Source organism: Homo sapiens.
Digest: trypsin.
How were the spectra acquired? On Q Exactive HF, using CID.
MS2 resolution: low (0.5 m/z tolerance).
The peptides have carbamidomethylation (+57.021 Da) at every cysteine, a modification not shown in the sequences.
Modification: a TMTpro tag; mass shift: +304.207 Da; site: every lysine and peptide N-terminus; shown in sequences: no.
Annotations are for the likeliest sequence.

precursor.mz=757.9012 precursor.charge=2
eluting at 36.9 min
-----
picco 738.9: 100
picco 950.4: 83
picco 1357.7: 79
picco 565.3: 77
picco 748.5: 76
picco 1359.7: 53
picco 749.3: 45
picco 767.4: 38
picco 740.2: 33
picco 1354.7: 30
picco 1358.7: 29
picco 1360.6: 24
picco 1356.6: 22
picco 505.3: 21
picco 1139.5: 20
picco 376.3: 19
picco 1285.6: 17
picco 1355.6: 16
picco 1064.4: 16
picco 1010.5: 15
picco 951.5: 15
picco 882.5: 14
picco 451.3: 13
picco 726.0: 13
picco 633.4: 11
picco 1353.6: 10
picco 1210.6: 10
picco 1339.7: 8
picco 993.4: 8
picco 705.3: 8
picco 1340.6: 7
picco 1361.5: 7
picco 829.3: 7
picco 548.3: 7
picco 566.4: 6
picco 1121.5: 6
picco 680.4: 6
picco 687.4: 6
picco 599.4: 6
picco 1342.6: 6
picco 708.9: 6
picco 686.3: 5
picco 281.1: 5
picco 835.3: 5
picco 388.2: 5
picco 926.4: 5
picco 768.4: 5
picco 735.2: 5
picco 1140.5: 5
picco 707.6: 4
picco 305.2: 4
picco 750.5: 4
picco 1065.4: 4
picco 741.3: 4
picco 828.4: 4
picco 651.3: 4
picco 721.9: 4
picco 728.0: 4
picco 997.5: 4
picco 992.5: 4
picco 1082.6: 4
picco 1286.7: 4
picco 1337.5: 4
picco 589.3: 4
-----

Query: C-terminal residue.
K, lysine.

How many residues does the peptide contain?
8 amino acid residues.

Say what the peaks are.
451.3 = y1 +K, 565.3 = y2 +N, 680.4 = y3 +D, 767.4 = y4 +S, 882.5 = y5 +D, 1010.5 = y6 +Q, 1139.5 = y7 +E, 376.3 = b1 +A, 505.3 = b2 +E, 633.4 = b3 +Q, 835.3 = b5 +DS, 950.4 = b6 +D, 1064.4 = b7 +N, 548.3 = y2-NH3, 992.5 = y6-H2O, 993.4 = y6-NH3, 1121.5 = y7-H2O, 566.4 = y2 isotope, 768.4 = y4 isotope, 951.5 = b6 isotope, 1065.4 = b7 isotope, 1140.5 = y7 isotope

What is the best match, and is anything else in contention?
AEQDSDNK
Probability: 99%

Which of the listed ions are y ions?
y1, y2, y3, y4, y5, y6 and y7.